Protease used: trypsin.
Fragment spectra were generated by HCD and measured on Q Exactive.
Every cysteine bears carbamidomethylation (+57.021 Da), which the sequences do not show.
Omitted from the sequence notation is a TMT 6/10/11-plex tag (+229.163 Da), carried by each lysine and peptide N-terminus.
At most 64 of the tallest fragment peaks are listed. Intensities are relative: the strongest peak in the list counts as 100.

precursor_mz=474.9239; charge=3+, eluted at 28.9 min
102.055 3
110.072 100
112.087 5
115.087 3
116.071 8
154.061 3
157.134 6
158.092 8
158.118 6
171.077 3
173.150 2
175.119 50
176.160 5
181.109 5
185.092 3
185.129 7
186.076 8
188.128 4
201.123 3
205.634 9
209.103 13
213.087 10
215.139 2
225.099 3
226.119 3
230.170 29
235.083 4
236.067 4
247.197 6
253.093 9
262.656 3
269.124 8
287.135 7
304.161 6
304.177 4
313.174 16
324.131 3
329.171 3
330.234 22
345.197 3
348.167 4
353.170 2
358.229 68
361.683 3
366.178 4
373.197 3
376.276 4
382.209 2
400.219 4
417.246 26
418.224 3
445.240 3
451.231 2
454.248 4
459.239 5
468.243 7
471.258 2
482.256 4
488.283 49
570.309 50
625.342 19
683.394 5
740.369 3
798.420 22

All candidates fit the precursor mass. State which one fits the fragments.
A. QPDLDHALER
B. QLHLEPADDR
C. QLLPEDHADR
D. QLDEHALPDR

A, which is QPDLDHALER. b and y ions matched: 12 for A, 3 for B, 2 for C and 2 for D.

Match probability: 99%
What each peak is: 102.055 E immonium | 110.072 H immonium | 112.087 R-NH3 immonium | 157.134 internal AL-CO | 158.092 y1-NH3 | 175.119 y1 | 181.109 internal HA-CO | 185.092 internal PD-CO | 185.129 internal AL | 209.103 internal HA | 213.087 internal PD | 225.099 internal DH-CO | 230.170 cleaved tag | 253.093 internal DH | 287.135 y2-NH3 | 304.161 y2 | 313.174 y5^2 | 324.131 internal DHA | 330.234 a1 | 358.229 b1 | 361.683 y6-H2O^2 | 366.178 internal LDH | 400.219 y3-NH3 | 417.246 y3 | 418.224 y7-H2O^2 | 451.231 internal HALE | 459.239 b6-H2O^2 | 468.243 b6^2 | 471.258 y4-NH3 | 488.283 y4 | 570.309 b3 | 625.342 y5 | 683.394 b4 | 740.369 y6 | 798.420 b5